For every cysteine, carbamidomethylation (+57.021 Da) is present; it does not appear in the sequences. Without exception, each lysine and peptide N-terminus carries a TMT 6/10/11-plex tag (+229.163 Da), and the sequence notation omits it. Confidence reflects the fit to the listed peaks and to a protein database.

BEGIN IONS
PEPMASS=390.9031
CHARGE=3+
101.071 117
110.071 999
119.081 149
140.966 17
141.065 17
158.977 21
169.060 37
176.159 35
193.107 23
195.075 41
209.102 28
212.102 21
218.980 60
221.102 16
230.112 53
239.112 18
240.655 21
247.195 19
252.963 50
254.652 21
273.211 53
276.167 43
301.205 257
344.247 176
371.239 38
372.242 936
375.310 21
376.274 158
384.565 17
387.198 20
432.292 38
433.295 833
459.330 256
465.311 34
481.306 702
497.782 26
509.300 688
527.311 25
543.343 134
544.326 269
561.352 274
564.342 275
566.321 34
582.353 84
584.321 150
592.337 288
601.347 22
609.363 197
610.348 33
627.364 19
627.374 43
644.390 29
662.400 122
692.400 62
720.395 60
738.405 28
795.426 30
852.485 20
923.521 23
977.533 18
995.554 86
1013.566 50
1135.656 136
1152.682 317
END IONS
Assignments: immonium Q = 101.071 | immonium H = 110.071 | internal-AH = 209.102 | internal-TQ-H2O = 212.102 | internal-HT-H2O = 221.102 | internal-TQ = 230.112 | internal-HT = 239.112 | a1 = 273.211 | b1 = 301.205 | a2 = 344.247 | b2 = 372.242 | y1 = 376.274 | y2 = 433.295 | a3 = 481.306 | b3 = 509.300 | y3-H2O = 543.343 | y3-NH3 = 544.326 | y3 = 561.352 | a4 = 582.353 | b4-H2O = 592.337 | b4 = 610.348 | y4-H2O = 644.390 | y4 = 662.400 | b5-H2O = 720.395 | b5 = 738.405 | b6 = 795.426 | y6-H2O = 852.485
Leading candidate: AAHTQGK
Estimated confidence: confident, 99%
Next best: -
Modified residues: only the fixed ones; Chemical formula: C45[13C]8H89N13[15N]2O14; Theoretical neutral mass: 1169.6923 Da; Error: -4.1 ppm

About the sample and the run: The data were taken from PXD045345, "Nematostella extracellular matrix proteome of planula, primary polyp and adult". The sample originates from Nematostella vectensis. Conditions of this sample: material: decellularized mesoglea (extracellular matrix). Enzyme: trypsin. Data acquired on Q Exactive.